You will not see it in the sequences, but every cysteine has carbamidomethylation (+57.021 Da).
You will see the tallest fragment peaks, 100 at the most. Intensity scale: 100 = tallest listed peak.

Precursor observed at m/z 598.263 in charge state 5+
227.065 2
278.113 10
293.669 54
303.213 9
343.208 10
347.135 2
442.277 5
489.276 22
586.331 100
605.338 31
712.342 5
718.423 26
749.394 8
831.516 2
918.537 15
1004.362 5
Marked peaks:
- 303.213: y2 +KR
- 489.276: y4 +GE
- 586.331: y5 +P
- 293.669: y5(2+)
- 749.394: y6 +Y
- 712.342: y11(2+)
- 227.065: b2-18
- 1004.362: b8-18
Match: EDFEDRDDENWLCHTLYYPGEKR [weak, 60%]

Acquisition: In terms of species, the sample is from Pseudomonas putida KT2440. Experimental condition: strain: PaW85 (KT2440 isogenic); material: whole cells; genotype: rluA deletion; medium: M9 glucose + casamino acids; time: mid-log phase. Proteins were subjected to digestion with trypsin. MS instrument: LTQ Orbitrap XL.